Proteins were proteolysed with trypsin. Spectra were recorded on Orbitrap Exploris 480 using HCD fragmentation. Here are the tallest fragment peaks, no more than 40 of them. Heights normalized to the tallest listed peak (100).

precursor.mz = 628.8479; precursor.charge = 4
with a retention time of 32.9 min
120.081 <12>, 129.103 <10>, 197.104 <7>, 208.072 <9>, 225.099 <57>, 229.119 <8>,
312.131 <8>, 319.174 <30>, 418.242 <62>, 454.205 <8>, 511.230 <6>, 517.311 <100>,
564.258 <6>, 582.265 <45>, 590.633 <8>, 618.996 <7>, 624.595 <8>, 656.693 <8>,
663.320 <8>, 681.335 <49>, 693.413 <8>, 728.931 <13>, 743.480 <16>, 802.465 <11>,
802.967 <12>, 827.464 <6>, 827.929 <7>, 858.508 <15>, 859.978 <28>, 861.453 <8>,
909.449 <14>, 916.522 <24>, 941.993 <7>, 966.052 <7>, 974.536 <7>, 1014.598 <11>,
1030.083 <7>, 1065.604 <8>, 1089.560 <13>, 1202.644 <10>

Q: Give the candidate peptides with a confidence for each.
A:
- SHSAAGAVIDFAKDKGVDLIVVGSR (99%)

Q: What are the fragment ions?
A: {"y3": 319.17, "y4": 418.24, "y5": 517.31, "y7": 743.48, "y8": 858.51, "y10": 1014.60, "y13^2+": 693.41, "y14^2+": 728.93, "y15^2+": 802.47, "y16^2+": 859.98, "y17^2+": 916.52, "y18^2+": 966.05, "y20^2+": 1030.08, "y21^2+": 1065.60, "b2": 225.10, "b3": 312.13, "b5": 454.21, "b6": 511.23, "b7": 582.27, "b8": 681.34, "b10": 909.45, "b17^2+": 827.93, "b18^3+": 590.63, "b19^2+": 941.99, "b7-18": 564.26, "b8-18": 663.32, "a2": 197.10, "p-17^4+": 624.60, "internal ID": 229.12, "imm(F)": 120.08, "y15^2+ isotope": 802.97}